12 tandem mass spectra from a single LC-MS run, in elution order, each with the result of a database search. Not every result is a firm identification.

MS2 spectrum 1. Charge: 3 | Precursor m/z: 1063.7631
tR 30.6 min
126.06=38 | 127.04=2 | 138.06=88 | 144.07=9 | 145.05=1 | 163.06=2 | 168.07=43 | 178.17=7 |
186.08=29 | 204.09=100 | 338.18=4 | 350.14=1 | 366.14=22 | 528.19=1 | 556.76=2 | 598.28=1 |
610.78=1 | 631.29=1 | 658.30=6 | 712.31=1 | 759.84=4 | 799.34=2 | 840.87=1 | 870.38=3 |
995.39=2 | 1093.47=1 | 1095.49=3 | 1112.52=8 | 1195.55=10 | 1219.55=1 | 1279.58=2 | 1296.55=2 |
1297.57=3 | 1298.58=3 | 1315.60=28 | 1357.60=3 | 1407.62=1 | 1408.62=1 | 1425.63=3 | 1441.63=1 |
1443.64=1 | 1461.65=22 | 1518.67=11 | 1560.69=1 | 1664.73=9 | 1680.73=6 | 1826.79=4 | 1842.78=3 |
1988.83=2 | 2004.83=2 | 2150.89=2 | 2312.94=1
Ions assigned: 138.06 -> ox HexNAc fragment, 144.07 -> ox HexNAc fragment, 168.07 -> ox HexNAc-2H2O, 186.08 -> ox HexNAc-H2O, 204.09 -> ox HexNAc, 338.18 -> y2, 366.14 -> ox HexHexNAc, 528.19 -> ox Hex2HexNAc, 556.76 -> Y0++, 658.30 -> Y1++, 712.31 -> y5, 759.84 -> Y2++, 799.34 -> y6, 840.87 -> Y3++, 870.38 -> y7, 1112.52 -> Y0, 1315.60 -> Y1, 1461.65 -> Y1+Fuc, 1518.67 -> Y2, 1664.73 -> Y2+Fuc, 1680.73 -> Y3, 1842.78 -> Y4, 2004.83 -> Y5
Best candidate: KNASNMEYR, glycosylated (about 2077 Da of glycan, composition uncertain) (0.90)

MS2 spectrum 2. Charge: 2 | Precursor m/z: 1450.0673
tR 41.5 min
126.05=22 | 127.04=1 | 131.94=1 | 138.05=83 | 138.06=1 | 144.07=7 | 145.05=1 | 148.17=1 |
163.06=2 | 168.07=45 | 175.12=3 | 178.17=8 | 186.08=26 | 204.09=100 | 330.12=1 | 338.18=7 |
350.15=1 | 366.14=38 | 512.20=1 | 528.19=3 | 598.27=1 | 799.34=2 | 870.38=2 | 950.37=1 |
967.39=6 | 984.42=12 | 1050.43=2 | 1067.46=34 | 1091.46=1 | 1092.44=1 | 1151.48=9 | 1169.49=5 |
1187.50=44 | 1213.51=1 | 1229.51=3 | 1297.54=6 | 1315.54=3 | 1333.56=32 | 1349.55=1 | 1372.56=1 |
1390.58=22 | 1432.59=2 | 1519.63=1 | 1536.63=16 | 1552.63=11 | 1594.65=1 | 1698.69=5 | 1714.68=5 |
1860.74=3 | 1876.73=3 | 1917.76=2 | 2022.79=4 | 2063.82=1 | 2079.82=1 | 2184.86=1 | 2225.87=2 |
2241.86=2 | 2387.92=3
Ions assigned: 138.05 -> ox HexNAc fragment, 144.07 -> ox HexNAc fragment, 168.07 -> ox HexNAc-2H2O, 175.12 -> y1, 186.08 -> ox HexNAc-H2O, 204.09 -> ox HexNAc, 338.18 -> y2, 366.14 -> ox HexHexNAc, 512.20 -> ox HexHexNAcFuc, 528.19 -> ox Hex2HexNAc, 598.27 -> y4, 799.34 -> y6, 870.38 -> y7, 984.42 -> Y0, 1187.50 -> Y1, 1333.56 -> Y1+Fuc, 1390.58 -> Y2, 1536.63 -> Y2+Fuc, 1552.63 -> Y3, 1714.68 -> Y4, 1876.73 -> Y5
Best candidate: NASNMEYR, glycosylated (about 1915 Da of glycan, composition uncertain) (0.90)

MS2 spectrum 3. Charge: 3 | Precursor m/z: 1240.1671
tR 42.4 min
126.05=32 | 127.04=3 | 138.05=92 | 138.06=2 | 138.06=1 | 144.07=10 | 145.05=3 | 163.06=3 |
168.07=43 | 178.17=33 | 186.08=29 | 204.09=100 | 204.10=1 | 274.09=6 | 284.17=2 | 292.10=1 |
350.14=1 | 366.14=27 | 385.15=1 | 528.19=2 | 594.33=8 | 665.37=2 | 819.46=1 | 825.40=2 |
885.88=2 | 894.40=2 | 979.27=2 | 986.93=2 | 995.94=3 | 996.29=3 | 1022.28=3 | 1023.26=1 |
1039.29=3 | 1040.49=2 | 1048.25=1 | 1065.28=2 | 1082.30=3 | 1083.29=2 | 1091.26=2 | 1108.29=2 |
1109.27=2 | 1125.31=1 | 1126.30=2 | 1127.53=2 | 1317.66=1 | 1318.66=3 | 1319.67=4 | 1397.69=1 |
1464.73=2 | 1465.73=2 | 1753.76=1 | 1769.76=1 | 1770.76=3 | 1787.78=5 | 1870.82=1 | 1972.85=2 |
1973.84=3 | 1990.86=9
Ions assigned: 138.05 -> ox HexNAc fragment, 144.07 -> ox HexNAc fragment, 168.07 -> ox HexNAc-2H2O, 186.08 -> ox HexNAc-H2O, 204.09 -> ox HexNAc, 284.17 -> y2, 366.14 -> ox HexHexNAc, 385.15 -> b3-H2O, 528.19 -> ox Hex2HexNAc, 594.33 -> y5, 665.37 -> y6, 825.40 -> y7, 894.40 -> Y0++, 995.94 -> Y1++, 1040.49 -> y9, 1127.53 -> y10, 1787.78 -> Y0, 1990.86 -> Y1
Best candidate: EIC[+57.0215]SGNSSQC[+57.0215]APNVHK, glycosylated (about 1931 Da of glycan, composition uncertain) (0.90)

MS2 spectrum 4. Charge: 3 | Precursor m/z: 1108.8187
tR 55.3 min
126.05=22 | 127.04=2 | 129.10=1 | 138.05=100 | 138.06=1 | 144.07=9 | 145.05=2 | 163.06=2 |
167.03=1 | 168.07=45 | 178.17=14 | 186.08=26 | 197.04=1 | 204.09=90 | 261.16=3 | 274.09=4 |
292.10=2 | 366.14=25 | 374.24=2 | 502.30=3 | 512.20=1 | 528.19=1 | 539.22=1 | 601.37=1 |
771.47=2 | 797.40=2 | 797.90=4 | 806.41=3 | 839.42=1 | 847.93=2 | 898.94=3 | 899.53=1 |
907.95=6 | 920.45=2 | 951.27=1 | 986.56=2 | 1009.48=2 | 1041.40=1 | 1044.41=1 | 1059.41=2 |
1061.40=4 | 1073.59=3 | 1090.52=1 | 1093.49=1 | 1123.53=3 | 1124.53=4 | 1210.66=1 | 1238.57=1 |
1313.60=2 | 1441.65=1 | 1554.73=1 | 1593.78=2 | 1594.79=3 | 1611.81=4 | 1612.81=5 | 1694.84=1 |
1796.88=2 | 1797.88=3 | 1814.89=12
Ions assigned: 129.10 -> y1-H2O, 138.05 -> ox HexNAc fragment, 144.07 -> ox HexNAc fragment, 168.07 -> ox HexNAc-2H2O, 186.08 -> ox HexNAc-H2O, 204.09 -> ox HexNAc, 261.16 -> y2, 366.14 -> ox HexHexNAc, 374.24 -> y3, 502.30 -> y4, 512.20 -> ox HexHexNAcFuc, 528.19 -> ox Hex2HexNAc, 539.22 -> b5, 601.37 -> y5, 771.47 -> y7, 806.41 -> Y0++, 899.53 -> y9, 907.95 -> Y1++, 986.56 -> y10, 1009.48 -> Y2++, 1073.59 -> y11, 1090.52 -> Y3++, 1093.49 -> b12-NH3, 1210.66 -> y12, 1238.57 -> b13, 1611.81 -> Y0, 1612.81 -> Y0 iso1, 1814.89 -> Y1
Best candidate: EASNHSSGAGLVQINK with an N-glycan of about 1712 Da, composition not settled, taking the precursor as the M+1 isotope peak (0.90)

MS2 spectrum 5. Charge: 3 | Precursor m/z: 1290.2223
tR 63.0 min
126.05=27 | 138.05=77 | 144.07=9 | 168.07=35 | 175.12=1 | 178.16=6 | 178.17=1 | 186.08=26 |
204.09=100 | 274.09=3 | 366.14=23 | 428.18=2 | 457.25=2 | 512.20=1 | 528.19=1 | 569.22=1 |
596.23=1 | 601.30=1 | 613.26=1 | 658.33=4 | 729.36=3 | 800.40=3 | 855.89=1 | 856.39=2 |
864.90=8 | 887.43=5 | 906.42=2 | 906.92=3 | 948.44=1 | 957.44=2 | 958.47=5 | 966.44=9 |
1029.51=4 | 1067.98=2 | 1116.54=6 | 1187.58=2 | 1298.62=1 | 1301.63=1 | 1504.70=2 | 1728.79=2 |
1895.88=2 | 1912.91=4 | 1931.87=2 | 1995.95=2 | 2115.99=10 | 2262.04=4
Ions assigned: 138.05 -> ox HexNAc fragment, 144.07 -> ox HexNAc fragment, 168.07 -> ox HexNAc-2H2O, 175.12 -> y1, 186.08 -> ox HexNAc-H2O, 204.09 -> ox HexNAc, 366.14 -> ox HexHexNAc, 428.18 -> internal PGGTD, 457.25 -> y4, 512.20 -> ox HexHexNAcFuc, 528.19 -> ox Hex2HexNAc, 601.30 -> y6, 658.33 -> y7, 729.36 -> y8, 800.40 -> y9, 855.89 -> y20-H2O++, 856.39 -> y20-NH3++, 864.90 -> y20++, 887.43 -> y10, 958.47 -> y11, 1029.51 -> y12, 1116.54 -> y13, 1187.58 -> y14, 1301.63 -> y15, 1728.79 -> y20, 1912.91 -> Y0, 2115.99 -> Y1, 2262.04 -> Y1+Fuc
Best candidate: ALPGGTDNASAASAAGGSGPQR with an N-glycan of about 1956 Da, composition not settled (0.90)

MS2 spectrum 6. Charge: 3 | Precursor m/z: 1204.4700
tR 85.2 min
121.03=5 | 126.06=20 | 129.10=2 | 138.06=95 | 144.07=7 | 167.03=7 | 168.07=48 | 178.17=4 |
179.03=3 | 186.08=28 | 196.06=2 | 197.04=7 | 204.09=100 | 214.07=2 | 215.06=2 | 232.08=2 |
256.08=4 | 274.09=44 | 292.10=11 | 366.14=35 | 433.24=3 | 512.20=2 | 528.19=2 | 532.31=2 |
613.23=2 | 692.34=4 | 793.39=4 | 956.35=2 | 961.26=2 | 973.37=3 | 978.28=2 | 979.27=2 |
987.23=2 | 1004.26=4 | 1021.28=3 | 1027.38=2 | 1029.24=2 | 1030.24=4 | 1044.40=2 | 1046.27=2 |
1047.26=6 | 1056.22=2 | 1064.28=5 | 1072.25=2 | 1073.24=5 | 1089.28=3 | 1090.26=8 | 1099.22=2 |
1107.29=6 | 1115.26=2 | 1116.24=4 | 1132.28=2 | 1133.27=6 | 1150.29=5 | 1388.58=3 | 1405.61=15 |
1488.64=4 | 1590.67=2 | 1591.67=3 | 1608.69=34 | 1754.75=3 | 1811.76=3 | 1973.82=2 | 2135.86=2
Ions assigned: 129.10 -> y1-H2O, 138.06 -> ox HexNAc fragment, 144.07 -> ox HexNAc fragment, 168.07 -> ox HexNAc-2H2O, 186.08 -> ox HexNAc-H2O, 204.09 -> ox HexNAc, 274.09 -> ox NeuAc-H2O, 292.10 -> ox NeuAc, 366.14 -> ox HexHexNAc, 433.24 -> y4, 512.20 -> ox HexHexNAcFuc, 528.19 -> ox Hex2HexNAc, 532.31 -> y5, 613.23 -> b5, 692.34 -> y6, 793.39 -> y7, 956.35 -> b8-NH3, 973.37 -> b8, 1027.38 -> b9-NH3, 1044.40 -> b9, 1405.61 -> Y0, 1608.69 -> Y1, 1754.75 -> Y1+Fuc, 1811.76 -> Y2, 1973.82 -> Y3, 2135.86 -> Y4
Best candidate: DYGNYTC[+57.0215]VATNK with an N-glycan of about 2206 Da, composition not settled (0.90)

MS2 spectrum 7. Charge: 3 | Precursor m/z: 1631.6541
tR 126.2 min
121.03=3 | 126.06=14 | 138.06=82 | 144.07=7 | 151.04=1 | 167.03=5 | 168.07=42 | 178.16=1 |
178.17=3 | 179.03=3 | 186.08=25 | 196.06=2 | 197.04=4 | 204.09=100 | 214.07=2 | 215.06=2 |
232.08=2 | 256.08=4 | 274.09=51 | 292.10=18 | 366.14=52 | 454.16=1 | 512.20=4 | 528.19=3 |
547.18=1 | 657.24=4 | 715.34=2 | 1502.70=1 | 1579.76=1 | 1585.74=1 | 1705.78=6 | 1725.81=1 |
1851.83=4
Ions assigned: -
Best candidate: unidentified

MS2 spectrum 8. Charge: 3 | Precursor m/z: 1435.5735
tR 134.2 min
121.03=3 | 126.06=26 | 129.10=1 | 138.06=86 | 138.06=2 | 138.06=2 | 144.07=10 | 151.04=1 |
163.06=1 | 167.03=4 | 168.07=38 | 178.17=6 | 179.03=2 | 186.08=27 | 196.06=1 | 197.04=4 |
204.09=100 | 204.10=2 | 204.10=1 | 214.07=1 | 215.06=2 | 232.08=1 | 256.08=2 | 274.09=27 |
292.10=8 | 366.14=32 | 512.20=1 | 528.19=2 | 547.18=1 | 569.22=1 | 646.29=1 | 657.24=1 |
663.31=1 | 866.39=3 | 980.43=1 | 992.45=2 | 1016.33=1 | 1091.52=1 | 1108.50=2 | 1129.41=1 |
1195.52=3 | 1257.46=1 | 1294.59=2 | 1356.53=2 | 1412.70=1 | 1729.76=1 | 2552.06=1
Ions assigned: 129.10 -> y1-H2O, 138.06 -> ox HexNAc fragment, 144.07 -> ox HexNAc fragment, 168.07 -> ox HexNAc-2H2O, 186.08 -> ox HexNAc-H2O, 204.09 -> ox HexNAc, 274.09 -> ox NeuAc-H2O, 292.10 -> ox NeuAc, 366.14 -> ox HexHexNAc, 512.20 -> ox HexHexNAcFuc, 528.19 -> ox Hex2HexNAc, 646.29 -> y6-NH3, 657.24 -> ox HexHexNAcNeuAc, 663.31 -> y6, 992.45 -> y10, 1091.52 -> Y0, 1294.59 -> Y1
Best candidate: VSGANPMSSNK, glycosylated (about 3211 Da of glycan, composition uncertain), taking the precursor as the M+2 isotope peak (0.90)

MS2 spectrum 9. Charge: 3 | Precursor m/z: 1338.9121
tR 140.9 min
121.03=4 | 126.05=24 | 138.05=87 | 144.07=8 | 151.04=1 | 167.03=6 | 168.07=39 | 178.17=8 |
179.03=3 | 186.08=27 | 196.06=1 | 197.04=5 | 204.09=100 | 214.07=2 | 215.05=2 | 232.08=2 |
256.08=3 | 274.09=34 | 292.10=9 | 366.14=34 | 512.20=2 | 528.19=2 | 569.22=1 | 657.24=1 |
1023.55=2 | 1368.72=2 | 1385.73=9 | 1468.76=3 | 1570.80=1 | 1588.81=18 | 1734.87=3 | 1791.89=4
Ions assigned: -
Best candidate: unidentified

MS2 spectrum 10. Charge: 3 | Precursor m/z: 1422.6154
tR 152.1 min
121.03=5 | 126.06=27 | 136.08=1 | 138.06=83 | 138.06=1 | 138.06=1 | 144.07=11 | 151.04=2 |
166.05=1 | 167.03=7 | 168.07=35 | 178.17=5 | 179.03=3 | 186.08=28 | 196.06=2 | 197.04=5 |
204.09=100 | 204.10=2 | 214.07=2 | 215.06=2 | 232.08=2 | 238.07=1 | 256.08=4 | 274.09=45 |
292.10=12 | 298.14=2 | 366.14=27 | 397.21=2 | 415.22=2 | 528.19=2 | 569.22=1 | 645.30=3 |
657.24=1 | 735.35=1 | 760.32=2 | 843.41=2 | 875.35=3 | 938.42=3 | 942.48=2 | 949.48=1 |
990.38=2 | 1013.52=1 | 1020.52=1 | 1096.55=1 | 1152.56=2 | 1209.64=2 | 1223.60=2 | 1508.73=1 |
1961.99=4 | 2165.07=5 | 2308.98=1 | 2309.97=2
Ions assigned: 138.06 -> ox HexNAc fragment, 144.07 -> ox HexNAc fragment, 168.07 -> ox HexNAc-2H2O, 186.08 -> ox HexNAc-H2O, 204.09 -> ox HexNAc, 274.09 -> ox NeuAc-H2O, 292.10 -> ox NeuAc, 298.14 -> b3-H2O, 366.14 -> ox HexHexNAc, 397.21 -> b4-H2O, 415.22 -> b4, 528.19 -> ox Hex2HexNAc, 657.24 -> ox HexHexNAcNeuAc, 735.35 -> y6, 843.41 -> b8, 942.48 -> b9, 949.48 -> y8, 1013.52 -> b10, 1020.52 -> y9, 1096.55 -> b11-H2O, 1209.64 -> b12-H2O, 1961.99 -> Y0, 2165.07 -> Y1
Best candidate: DVTVIEGEVATISC[+57.0215]QVNK with an N-glycan of about 2304 Da, composition not settled (0.90)

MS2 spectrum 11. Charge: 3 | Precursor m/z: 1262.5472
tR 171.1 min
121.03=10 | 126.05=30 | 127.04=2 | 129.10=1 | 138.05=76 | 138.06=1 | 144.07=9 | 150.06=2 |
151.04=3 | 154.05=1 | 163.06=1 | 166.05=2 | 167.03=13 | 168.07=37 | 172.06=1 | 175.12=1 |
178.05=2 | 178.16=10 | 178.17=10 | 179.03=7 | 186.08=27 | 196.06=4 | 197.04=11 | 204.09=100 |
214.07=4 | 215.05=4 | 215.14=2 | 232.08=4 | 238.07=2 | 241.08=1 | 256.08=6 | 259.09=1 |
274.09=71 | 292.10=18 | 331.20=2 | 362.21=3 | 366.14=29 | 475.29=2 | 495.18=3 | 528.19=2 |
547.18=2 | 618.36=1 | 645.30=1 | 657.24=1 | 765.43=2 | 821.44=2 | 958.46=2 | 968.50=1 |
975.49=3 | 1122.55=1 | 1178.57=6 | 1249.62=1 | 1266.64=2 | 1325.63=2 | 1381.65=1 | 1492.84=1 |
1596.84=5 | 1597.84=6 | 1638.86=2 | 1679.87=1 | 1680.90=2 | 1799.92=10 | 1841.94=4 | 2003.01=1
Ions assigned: 129.10 -> y1-H2O, 138.05 -> ox HexNAc fragment, 144.07 -> ox HexNAc fragment, 168.07 -> ox HexNAc-2H2O, 186.08 -> ox HexNAc-H2O, 204.09 -> ox HexNAc, 215.14 -> b2, 274.09 -> ox NeuAc-H2O, 292.10 -> ox NeuAc, 331.20 -> y3, 362.21 -> b3, 366.14 -> ox HexHexNAc, 475.29 -> b4, 528.19 -> ox Hex2HexNAc, 645.30 -> internal PNQTGF, 657.24 -> ox HexHexNAcNeuAc, 958.46 -> y9-NH3, 975.49 -> y9, 1122.55 -> y10, 1249.62 -> b11-NH3, 1266.64 -> b11, 1596.84 -> Y0, 1597.84 -> Y0 iso1, 1799.92 -> Y1, 2003.01 -> Y2
Best candidate: TLFLFPNQTGFPSK, glycosylated (about 2189 Da of glycan, composition uncertain) (0.90)

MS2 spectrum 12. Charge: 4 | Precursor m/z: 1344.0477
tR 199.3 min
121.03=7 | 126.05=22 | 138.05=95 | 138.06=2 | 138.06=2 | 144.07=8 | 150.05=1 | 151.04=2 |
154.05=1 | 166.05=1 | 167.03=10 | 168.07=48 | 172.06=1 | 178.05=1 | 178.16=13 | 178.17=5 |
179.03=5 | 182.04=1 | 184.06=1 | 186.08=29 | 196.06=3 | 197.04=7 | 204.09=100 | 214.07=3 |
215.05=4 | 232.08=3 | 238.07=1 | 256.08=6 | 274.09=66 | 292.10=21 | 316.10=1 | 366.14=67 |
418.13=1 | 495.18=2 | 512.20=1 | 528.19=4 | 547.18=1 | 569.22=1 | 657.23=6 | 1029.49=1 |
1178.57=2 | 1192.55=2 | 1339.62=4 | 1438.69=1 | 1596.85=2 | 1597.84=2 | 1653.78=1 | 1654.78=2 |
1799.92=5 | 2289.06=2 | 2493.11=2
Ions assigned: -
Best candidate: no peptide assigned

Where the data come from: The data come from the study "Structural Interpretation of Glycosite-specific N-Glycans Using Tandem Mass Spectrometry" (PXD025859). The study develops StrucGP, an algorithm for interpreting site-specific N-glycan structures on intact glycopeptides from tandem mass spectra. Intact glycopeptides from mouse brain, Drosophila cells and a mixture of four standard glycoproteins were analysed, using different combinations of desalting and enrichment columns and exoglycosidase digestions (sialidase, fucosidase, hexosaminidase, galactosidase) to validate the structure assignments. Recorded for this sample: organism: Mus musculus; material: brain; treatment: untreated; extract: C18 desalting, MAX then HILIC glycopeptide enrichment. Cleavage enzyme: trypsin. Fragmentation was carried out by HCD, with Orbitrap Fusion Lumos as the instrument.